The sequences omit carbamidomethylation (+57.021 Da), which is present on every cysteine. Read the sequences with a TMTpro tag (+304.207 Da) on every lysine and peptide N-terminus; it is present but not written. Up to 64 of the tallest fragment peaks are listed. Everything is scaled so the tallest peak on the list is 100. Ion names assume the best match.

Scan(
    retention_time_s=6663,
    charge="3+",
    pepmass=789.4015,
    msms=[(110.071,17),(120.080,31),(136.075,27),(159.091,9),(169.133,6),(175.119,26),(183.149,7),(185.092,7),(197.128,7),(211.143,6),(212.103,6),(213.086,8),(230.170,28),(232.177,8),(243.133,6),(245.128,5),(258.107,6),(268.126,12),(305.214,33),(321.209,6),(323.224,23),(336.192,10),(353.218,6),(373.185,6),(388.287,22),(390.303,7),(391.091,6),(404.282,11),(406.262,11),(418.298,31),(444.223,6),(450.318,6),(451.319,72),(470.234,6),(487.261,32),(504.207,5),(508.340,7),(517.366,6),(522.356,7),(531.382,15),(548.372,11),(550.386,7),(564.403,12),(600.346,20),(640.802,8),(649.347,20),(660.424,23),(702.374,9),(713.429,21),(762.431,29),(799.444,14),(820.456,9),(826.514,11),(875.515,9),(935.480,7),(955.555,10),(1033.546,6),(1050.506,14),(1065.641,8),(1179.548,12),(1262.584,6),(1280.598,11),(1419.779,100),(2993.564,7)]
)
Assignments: 175.12 is y1; 487.26 is y5; 600.35 is y6; 713.43 is y7; 826.51 is y8; 955.56 is y9; 418.30 is b1; 531.38 is b2; 660.42 is b3; 820.46 is b4; 935.48 is b5; 1050.51 is b6; 1179.55 is b7; 1280.60 is b8; 373.19 is y4-NH3; 470.23 is y5-NH3; 1262.58 is b8-H2O; 390.30 is a1; 391.09 is internal CDD; 305.21 is intact tag
Proposed sequence: ILECDDETMELILPSGAR
Chance of being right: 99%
PTMs: only the fixed ones
Intensity explained: 33%
Bond coverage: 14 of 17
Observed mass: 2365.183 Da
Order not fixed by the main ion series: P14-A17

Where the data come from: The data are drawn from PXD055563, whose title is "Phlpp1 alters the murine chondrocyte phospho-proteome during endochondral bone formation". The sample was taken from Mus musculus. Sample details: material: chondrocytes; extract: total protein (unenriched); fraction: 09. Digest: trypsin. Analysis was carried out on Orbitrap Fusion Lumos.